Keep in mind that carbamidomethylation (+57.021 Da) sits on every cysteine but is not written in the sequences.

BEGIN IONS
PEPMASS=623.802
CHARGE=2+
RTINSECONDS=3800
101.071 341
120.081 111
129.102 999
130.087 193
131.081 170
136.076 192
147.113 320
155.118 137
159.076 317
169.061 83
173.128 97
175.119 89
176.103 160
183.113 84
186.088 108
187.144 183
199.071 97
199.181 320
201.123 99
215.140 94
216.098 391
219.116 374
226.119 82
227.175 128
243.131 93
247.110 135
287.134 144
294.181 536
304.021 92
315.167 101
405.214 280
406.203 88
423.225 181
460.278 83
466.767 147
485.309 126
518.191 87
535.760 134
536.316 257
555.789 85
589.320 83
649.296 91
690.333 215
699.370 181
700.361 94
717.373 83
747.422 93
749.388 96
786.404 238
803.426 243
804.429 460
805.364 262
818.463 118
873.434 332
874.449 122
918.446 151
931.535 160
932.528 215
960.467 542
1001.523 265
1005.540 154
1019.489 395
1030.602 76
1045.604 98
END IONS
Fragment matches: y1-18 (129.102), y8 (960.467), y2 (294.181), Imm-Q (101.071), y7 (873.434), y1 (147.113), b2 (159.076), y3-18 (405.214), y6 (786.404), y1-17 (130.087), Imm-Y (136.076), y3 (423.225), y5 (699.370), a2 (131.081), b3 (287.134), y9-18^2 (535.760), Imm-F (120.081)
ID: TGQSSSYLEFK (confidence 0.99)
Share of listed intensity explained: 42%; Bond coverage: 8 of 10

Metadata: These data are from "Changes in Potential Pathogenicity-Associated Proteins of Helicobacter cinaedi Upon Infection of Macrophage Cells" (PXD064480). Sample species: Helicobacter cinaedi CCUG 18818 = ATCC BAA-847. Protein cleavage by trypsin. For these measurements the instrument was Q Exactive HF.